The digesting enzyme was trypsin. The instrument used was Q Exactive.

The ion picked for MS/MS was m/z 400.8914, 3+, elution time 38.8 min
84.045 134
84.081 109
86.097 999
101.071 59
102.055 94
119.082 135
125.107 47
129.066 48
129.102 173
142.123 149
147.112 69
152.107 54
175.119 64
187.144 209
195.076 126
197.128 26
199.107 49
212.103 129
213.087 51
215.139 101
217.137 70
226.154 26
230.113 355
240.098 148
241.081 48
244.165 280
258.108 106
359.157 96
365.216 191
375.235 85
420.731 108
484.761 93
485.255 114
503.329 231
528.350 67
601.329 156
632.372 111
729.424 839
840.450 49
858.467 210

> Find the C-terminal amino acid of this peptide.
That is lysine (K).

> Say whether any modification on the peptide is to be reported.
No, there is none to report.

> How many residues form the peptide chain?
Residues: 10.

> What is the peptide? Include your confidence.
LTQEPESIRK
Estimated confidence: 0.99

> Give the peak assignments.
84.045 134 imm(E-18)
84.081 109 imm(K-17)
86.097 999 imm(L/I)
101.071 59 imm(Q)
102.055 94 imm(E)
119.082 135 none
125.107 47 none
129.066 48 none
129.102 173 y1-18
142.123 149 none
147.112 69 y1
152.107 54 none
175.119 64 none
187.144 209 a2
195.076 126 none
197.128 26 b2-18
199.107 49 none
212.103 129 TQ-18 internal
213.087 51 none
215.139 101 b2
217.137 70 none
226.154 26 none
230.113 355 TQ internal
240.098 148 QE-18 internal
241.081 48 none
244.165 280 none
258.108 106 QE internal
359.157 96 TQE internal
365.216 191 y6^2
375.235 85 none
420.731 108 y7-18^2
484.761 93 y8-18^2
485.255 114 y8-17^2
503.329 231 y4
528.350 67 none
601.329 156 none
632.372 111 y5
729.424 839 y6
840.450 49 y7-18
858.467 210 y7

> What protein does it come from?
Clathrin light chain B (Cltb, P08082, Rattus norvegicus), residues 96 to 105; number of other genes with the same peptide: 2.

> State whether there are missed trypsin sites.
Uncut after R9; total 1.

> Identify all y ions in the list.
y1, y4, y5, y6 and y7.